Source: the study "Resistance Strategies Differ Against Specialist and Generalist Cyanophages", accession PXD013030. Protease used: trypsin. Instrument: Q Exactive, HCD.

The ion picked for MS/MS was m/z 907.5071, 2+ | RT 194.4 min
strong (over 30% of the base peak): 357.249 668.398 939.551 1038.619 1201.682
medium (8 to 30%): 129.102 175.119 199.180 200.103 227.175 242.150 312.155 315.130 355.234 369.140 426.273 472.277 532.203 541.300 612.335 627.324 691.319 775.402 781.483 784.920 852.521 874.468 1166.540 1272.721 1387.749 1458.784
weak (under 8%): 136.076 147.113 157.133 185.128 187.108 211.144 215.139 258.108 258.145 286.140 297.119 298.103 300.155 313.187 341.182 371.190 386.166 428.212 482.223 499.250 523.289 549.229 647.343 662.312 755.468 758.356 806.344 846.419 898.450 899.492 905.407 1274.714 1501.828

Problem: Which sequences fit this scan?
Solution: LIEADAYVSALPVDPLK, 0.90

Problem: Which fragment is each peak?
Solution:
147.113 → y(1)
357.249 → y(3)
472.277 → y(4)
668.398 → y(6)
781.483 → y(7)
852.521 → y(8)
939.551 → y(9)
1038.619 → y(10)
1201.682 → y(11)
1272.721 → y(12)
1387.749 → y(13)
1458.784 → y(14)
227.175 → b(2)
129.102 → y(1)-H2O
199.180 → a(2)
157.133 → int(AL-CO)
185.128 → int(AL)
187.108 → int(VS)
211.144 → int(LP)
258.108 → int(ADA)
258.145 → int(VSA)
312.155 → int(PVD)
136.076 → imm(Y)

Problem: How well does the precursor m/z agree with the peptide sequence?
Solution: The m/z should be 907.5009 in theory, so the error is +6.8 ppm.

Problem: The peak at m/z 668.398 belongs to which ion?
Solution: The peak at m/z 668.398 is the ion y(6), which here means the last 6 residues (PVDPLK), charge 1+.